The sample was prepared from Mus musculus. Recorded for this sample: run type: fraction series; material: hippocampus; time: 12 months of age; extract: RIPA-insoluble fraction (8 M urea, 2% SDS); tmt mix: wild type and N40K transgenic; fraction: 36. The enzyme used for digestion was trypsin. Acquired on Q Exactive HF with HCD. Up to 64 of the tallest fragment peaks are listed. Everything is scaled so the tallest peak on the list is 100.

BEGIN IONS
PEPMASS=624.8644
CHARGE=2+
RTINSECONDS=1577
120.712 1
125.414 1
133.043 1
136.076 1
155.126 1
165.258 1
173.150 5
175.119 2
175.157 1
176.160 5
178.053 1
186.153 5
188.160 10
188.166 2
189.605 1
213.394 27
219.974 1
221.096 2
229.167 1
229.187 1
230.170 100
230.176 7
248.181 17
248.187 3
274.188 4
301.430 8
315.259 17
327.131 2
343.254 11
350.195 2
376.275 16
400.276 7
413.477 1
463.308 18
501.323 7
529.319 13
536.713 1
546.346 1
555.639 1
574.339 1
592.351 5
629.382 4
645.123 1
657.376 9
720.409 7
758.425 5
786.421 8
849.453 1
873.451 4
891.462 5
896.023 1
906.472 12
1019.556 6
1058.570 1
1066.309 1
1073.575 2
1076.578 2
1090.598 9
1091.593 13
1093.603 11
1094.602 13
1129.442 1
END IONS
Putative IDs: {"[+229.1629]-LGEQESK[+229.1629]": "near certain, 99%"}
Chemical formula: C48[13C]8H95N11[15N]2O18 | Theoretical neutral mass: 1247.7127 Da | Matched intensity: 57% | Backbone bonds with an ion: 6 of 6 | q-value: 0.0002 | Protein match: Importin subunit alpha-7 (Kpna6, O35345) | Location: 451-457 | Species: Mus musculus | Precursor neutral mass: 1247.714 Da | Stretches of unproven order: none
Fragment ions: 230.17 -> cleaved tag | 315.26 -> a1 | 343.25 -> b1 | 376.28 -> y1 | 400.28 -> b2 | 463.31 -> y2 | 501.32 -> a3 | 529.32 -> b3 | 574.34 -> y3-H2O | 592.35 -> y3 | 629.38 -> a4 | 657.38 -> b4 | 720.41 -> y4 | 758.43 -> a5 | 786.42 -> b5 | 849.45 -> y5 | 873.45 -> b6 | 906.47 -> y6